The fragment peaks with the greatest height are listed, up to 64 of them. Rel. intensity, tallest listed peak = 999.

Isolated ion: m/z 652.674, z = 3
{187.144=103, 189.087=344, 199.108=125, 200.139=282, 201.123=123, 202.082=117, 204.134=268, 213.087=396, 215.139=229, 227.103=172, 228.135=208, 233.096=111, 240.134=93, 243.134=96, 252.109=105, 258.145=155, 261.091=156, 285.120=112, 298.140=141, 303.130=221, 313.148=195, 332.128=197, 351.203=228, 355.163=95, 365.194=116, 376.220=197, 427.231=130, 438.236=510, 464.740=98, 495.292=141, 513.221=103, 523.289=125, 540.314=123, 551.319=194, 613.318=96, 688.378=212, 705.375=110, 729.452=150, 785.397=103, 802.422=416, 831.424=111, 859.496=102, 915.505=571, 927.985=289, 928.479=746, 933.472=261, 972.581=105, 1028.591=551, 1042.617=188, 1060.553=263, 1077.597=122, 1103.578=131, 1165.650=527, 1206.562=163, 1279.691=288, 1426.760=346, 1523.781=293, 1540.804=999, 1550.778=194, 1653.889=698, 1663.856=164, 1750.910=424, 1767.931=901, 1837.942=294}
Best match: TSNLNFNHIINHLSFGK
Estimated confidence: 99%
Modifications: none | Explained intensity: 63% | Backbone bonds with an ion: 15 of 16 | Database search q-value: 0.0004 | Protein: ER-derived vesicles protein ERV46 (ERV46, P39727) | Residues: 245-261 | Taxon: Saccharomyces cerevisiae | Order not shown by the fragments: G16-K17
Peak assignments: 189.087 b(2); 200.139 internal NL-28; 201.123 internal LS; 202.082 internal SN; 204.134 y(2); 228.135 internal NL; 252.109 internal NH; 285.120 b(3)-18; 303.130 b(3); 351.203 y(3); 365.194 internal NHI; 438.236 y(4); 513.221 internal NFNH; 551.319 y(5); 688.378 y(6); 705.375 y(12)-17^2; 785.397 y(7)-17; 802.422 y(7); 915.505 y(8); 927.985 y(16)^2; 1028.591 y(9); 1165.650 y(10); 1279.691 y(11); 1426.760 y(12); 1523.781 y(13)-17; 1540.804 y(13); 1653.889 y(14); 1750.910 y(15)-17; 1767.931 y(15); 1837.942 y(16)-17

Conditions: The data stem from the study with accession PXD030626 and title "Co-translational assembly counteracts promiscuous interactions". The sample was obtained from Saccharomyces cerevisiae. Sample conditions: material: affinity pull-down eluate. The digestion used trypsin. Measured on Orbitrap Fusion Lumos. Multiply charged fragments may be listed at their singly charged m/z, since the data were charge-deconvoluted.